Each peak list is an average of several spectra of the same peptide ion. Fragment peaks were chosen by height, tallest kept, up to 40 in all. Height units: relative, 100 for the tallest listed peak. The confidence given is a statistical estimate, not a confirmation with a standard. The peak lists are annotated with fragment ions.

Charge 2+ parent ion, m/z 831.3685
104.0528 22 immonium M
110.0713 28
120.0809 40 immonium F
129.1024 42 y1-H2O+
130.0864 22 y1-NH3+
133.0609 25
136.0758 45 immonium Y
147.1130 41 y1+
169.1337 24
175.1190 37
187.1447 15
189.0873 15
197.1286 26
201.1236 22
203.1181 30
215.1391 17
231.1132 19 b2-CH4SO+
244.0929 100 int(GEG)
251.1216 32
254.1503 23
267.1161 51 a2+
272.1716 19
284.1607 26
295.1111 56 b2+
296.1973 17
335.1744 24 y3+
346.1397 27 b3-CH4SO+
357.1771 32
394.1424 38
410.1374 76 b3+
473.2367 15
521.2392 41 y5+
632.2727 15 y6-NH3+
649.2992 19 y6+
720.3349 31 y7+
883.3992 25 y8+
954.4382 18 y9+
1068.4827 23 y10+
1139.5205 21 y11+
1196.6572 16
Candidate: M[+15.9949]FDLANAYAQGEGMK, very strong, 99%
PTMs: oxidation on M1; Theoretical neutral mass: 1660.7225 Da; Explained intensity: 62%; Cleavages seen: 11 of 14; Species: Escherichia coli

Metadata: The sample material stems from Escherichia coli. Tandem mass spectra were obtained by HCD.